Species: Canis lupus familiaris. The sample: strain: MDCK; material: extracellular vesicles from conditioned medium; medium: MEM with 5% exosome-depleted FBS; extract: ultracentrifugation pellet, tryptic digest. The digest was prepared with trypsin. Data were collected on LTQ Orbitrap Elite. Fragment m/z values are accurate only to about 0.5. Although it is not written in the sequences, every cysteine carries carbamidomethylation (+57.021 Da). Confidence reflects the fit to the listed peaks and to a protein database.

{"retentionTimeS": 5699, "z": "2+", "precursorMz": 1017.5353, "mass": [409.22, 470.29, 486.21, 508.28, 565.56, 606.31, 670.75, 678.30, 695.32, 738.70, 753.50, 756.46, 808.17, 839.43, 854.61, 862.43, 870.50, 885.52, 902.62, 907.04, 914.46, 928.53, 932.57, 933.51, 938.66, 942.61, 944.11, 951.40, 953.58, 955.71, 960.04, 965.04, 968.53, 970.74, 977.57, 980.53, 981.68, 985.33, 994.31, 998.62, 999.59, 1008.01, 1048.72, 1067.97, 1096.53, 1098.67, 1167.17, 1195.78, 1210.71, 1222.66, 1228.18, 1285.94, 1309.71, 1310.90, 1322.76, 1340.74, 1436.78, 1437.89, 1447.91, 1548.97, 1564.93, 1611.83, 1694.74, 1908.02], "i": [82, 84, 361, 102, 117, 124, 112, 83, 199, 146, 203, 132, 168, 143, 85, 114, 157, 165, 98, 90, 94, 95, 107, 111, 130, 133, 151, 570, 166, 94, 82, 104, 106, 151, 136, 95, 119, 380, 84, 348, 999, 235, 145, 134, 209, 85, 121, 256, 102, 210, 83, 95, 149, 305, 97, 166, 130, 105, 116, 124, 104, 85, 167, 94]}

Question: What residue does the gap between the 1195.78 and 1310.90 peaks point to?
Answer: The spacing comes out at 115.12. That corresponds to aspartate (D), residue mass 115.03.

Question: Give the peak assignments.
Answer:
y4: 486.21
y7 +DHT: 839.43
y8 +E: 968.53
y9 +K: 1096.53
y11 +LL: 1322.76
y12 +N: 1436.78
y13 +Q: 1564.93
y16++ +QLI: 960.04
b4: 470.29
b8: 938.66
b10 +KE: 1195.78
b11 +D: 1310.90
b12 +H: 1447.91
b13 +T: 1548.97
b6-NH3: 695.32
b9-H2O: 1048.72
y8-NH3 or y16-H2O++: 951.40
y12 13C: 1437.89

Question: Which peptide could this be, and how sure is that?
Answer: DQLIQNLLKEDHTPQNK
ID confidence: 99%

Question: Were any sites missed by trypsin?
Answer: Missed cleavages: 1; C-terminal to K9.